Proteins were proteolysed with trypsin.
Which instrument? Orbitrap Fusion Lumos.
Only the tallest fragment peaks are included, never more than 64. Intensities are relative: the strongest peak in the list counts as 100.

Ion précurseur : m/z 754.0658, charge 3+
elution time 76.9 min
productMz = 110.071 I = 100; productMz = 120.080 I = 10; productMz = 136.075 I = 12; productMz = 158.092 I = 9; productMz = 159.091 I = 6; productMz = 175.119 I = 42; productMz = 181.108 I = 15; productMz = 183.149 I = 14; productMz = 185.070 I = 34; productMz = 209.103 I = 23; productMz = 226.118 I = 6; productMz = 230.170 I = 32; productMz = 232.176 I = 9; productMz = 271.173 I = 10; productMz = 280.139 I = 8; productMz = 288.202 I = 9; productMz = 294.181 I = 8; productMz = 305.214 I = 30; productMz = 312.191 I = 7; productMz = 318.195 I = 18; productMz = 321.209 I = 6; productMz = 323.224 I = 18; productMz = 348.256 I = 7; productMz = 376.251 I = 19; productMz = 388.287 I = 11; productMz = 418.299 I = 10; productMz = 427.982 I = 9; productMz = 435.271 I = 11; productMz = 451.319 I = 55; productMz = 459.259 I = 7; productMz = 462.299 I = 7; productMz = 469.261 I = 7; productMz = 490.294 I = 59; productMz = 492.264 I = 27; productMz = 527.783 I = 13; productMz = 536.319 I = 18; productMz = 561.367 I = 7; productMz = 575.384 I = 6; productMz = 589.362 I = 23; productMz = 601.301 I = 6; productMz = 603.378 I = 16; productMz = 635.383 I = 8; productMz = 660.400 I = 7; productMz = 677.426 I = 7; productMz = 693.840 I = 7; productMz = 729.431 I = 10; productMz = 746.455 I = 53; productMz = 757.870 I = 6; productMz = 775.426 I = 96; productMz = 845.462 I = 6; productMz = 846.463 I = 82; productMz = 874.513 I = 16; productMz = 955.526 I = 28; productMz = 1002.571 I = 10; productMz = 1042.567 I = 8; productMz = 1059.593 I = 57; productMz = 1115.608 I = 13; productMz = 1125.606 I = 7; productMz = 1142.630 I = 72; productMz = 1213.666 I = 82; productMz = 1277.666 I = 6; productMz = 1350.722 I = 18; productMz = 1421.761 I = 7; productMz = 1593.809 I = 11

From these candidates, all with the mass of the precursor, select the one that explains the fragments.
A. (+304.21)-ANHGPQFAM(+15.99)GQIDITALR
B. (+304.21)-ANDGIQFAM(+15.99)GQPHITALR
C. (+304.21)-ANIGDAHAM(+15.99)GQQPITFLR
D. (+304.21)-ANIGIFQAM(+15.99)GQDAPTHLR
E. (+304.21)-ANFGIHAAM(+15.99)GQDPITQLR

Chosen: C ((+304.21)-ANIGDAHAM(+15.99)GQQPITFLR). For the b and y ions, the match counts are 4 for A, 5 for B, 20 for C, 6 for D and 4 for E.

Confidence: 0.99
Peak labels:
110.07: Imm-H
775.43: b5
846.46: b6
1213.67: y11-64
1142.63: y10-64
490.29: b2
1059.59: y9
746.46: y6
175.12: y1
305.21: cleaved tag
492.26: b7^2
209.10: internal AH
376.25: b1
1350.72: y12-64
536.32: y4
874.51: y7
603.38: b3
181.11: internal AH-28
527.78: b8^2
1593.81: y15-64
435.27: y3
729.43: y6-17
271.17: y2-17
1002.57: y8
120.08: Imm-F
158.09: y1-17
288.20: y2
1042.57: y9-17
294.18: internal PIT-18
280.14: internal AHA
660.40: b4
462.30: a2
459.26: internal PITF
1421.76: y13-64
312.19: internal PIT
693.84: b11^2
348.26: a1
757.87: b12^2
226.12: internal QP
601.30: b9^2
1277.67: y11
575.38: a3